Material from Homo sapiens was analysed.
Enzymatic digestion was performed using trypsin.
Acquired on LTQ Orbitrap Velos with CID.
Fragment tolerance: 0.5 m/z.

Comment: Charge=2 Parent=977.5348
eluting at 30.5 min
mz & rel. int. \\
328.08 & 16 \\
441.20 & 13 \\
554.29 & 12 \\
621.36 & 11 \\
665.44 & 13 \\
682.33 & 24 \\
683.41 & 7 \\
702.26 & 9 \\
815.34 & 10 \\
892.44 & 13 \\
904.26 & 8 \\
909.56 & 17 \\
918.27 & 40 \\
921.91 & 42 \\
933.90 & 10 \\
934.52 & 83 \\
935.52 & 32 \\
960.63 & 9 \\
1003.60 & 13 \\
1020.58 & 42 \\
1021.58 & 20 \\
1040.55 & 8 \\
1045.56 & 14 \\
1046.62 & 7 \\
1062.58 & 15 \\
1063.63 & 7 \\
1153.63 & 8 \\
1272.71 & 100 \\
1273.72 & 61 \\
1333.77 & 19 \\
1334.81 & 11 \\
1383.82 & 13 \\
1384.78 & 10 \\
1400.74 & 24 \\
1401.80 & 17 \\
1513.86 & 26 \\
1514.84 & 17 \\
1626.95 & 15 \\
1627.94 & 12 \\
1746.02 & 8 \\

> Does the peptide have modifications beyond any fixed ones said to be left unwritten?
None to report.

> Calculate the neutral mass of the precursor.
Subtract 1.00728 from the m/z and multiply the result by 2: 1953.055 Da.

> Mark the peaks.
b3 at 328.08, b4 at 441.20, b5 at 554.29, y5 at 621.36, b6-NH3 at 665.44, b6 at 682.33, b6+i at 683.41, b8 at 892.44, b16^2 at 918.27, y8 at 934.52, y8+i at 935.52, b9-NH3 at 1003.60, b9 at 1020.58, b9+i at 1021.58, y9-NH3 at 1045.56, y9-NH3+i at 1046.62, y9 at 1062.58, y9+i at 1063.63, y11 at 1272.71, y11+i at 1273.72, b12 at 1333.77, b12+i at 1334.81, y12-NH3 at 1383.82, y12-NH3+i at 1384.78, y12 at 1400.74, y12+i at 1401.80, y13 at 1513.86, y13+i at 1514.84, y14 at 1626.95, y14+i at 1627.94

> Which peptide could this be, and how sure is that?
NNVILQPLQPDTPYKIT, probability 99%

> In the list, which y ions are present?
y5, y8, y9, y11, y12, y13 and y14.

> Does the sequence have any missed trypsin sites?
Number missed: 1, directly after K15.

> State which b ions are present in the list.
b3, b4, b5, b6, b8, b9, b12 and b16.